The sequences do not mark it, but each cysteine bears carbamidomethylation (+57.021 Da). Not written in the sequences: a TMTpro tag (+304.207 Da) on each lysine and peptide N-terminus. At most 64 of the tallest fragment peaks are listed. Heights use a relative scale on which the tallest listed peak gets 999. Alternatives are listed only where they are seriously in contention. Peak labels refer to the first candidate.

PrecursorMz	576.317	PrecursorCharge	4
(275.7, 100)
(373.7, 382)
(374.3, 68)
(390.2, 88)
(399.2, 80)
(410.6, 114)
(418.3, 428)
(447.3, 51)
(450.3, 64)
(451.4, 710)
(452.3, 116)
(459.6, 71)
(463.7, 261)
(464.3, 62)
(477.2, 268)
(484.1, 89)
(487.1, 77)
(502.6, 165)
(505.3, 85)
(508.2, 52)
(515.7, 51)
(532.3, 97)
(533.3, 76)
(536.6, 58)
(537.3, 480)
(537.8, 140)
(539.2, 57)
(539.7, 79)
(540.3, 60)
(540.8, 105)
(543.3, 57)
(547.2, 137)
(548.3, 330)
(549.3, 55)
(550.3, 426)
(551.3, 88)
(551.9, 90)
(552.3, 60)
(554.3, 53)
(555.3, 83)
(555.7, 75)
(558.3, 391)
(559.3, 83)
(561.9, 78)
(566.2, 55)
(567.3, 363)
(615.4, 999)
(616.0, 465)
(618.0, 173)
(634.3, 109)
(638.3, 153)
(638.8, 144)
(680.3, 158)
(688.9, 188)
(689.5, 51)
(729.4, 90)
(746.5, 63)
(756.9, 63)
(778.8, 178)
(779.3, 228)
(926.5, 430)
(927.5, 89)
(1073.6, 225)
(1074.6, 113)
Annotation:
  451.4 y1
  550.3 y2
  275.7 y2^2
  746.5 y4
  373.7 y4^2
  567.3 y8^2
  615.4 y9^2
  688.9 y10^2
  418.3 b1
  505.3 b2
  634.3 b3
  463.7 b5^2
  1073.6 b6
  537.3 b6^2
  729.4 b10^2
  778.8 b11^2
  532.3 y2-H2O
  477.2 a2
  926.5 b5 or b14^2
  452.3 y1 iso1
  551.3 y2 iso1
  1074.6 b6 iso1
Best hit: LSEYEFPGDDVPVVK
ID confidence: 99%
Other contenders: -
Modified residues: only the fixed ones
Formula: C94[13C]14H166N18[15N]4O32
Monoisotopic mass: 2301.2390 Da
Intensity explained: 57%
Backbone bonds with an ion: 10 of 14
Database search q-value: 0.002
Source protein: Elongation factor Tu (tuf, A0A291QDM5)
Protein positions: 160-174
Organism: Streptomyces formicae
Order taken from the database: Y4-E5, G8-D10, P12-V13

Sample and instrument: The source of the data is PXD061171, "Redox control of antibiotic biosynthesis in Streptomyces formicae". Sampled organism(s): Streptomyces formicae. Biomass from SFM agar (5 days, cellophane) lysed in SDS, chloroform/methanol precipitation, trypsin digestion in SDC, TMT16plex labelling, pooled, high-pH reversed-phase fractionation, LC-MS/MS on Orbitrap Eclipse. Sample conditions: material: whole-cell biomass; medium: SFM agar; time: 5 days growth. Protein digestion was performed with trypsin. How were the spectra acquired? On Orbitrap Eclipse, using CID. Fragment tolerance: 0.5 m/z.